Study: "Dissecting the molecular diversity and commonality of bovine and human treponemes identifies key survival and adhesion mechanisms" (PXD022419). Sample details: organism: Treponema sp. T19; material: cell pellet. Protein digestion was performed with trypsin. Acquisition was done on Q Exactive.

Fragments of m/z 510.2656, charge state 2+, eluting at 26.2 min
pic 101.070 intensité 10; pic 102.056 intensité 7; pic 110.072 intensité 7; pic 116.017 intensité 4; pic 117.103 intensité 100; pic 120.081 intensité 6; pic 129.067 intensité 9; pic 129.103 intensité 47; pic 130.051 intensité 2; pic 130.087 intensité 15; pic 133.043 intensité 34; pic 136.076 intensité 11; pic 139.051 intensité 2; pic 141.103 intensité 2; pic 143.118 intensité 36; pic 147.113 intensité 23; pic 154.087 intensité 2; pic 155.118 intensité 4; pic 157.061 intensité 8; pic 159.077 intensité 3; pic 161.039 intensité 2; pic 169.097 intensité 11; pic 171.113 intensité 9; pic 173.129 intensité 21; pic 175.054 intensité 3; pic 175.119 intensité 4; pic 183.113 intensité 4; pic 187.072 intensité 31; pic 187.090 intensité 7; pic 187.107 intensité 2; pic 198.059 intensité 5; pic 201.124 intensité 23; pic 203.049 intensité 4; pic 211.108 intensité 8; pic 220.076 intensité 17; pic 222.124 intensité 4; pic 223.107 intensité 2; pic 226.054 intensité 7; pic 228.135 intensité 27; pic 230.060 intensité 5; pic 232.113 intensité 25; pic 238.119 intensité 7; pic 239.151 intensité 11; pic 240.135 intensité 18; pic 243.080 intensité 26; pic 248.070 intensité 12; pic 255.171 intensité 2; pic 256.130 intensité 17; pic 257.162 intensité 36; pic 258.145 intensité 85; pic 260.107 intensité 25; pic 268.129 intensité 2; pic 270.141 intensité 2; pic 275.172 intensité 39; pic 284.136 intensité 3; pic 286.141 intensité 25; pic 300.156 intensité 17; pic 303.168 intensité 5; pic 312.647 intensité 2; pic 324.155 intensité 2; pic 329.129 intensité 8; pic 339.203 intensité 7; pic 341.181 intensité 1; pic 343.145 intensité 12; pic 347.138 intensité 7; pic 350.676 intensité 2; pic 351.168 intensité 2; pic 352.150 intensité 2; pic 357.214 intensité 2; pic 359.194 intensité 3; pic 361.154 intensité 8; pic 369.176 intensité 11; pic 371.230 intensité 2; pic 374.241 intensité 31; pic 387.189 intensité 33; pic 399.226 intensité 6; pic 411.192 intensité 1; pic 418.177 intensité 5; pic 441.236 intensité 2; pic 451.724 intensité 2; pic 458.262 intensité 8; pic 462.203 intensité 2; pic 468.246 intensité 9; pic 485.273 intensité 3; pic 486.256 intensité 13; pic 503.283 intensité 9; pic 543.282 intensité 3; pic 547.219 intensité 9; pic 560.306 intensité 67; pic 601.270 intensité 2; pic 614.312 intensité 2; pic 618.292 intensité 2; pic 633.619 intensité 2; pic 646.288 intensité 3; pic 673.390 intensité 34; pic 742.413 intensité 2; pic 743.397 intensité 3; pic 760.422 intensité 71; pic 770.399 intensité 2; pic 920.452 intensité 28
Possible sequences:
1) VC(cam)SLGEVQK | secure, 99%
Modifications: carbamidomethylation on C2 | Matched intensity: 57% | Bond coverage: 8 of 8 | Source protein: Flagellar biosynthesis protein FlhA (flhA, A0AA87TEL3) | Position in protein: 530-538 | Measured neutral mass: 1018.517 Da
Assignments:
147.113	y1
275.172	y2
374.241	y3
503.283	y4
560.306	y5
673.390	y6
760.422	y7
920.452	y8
260.107	b2
347.138	b3
646.288	b6
129.103	y1-H2O
130.087	y1-NH3
257.162	y2-H2O
258.145	y2-NH3
357.214	y3-NH3
485.273	y4-H2O
486.256	y4-NH3
543.282	y5-NH3
742.413	y7-H2O
743.397	y7-NH3
451.724	y8-H2O++
329.129	b3-H2O
232.113	a2
618.292	a6
268.129	GEV-H2O internal
286.141	GEV internal
300.156	LGE internal
343.145	C(cam)SL-H2O internal
361.154	C(cam)SL internal
387.189	SLGE internal
399.226	LGEV internal
418.177	C(cam)SLG internal
101.070	Imm-Q
102.056	Imm-E
133.043	Imm-C(cam)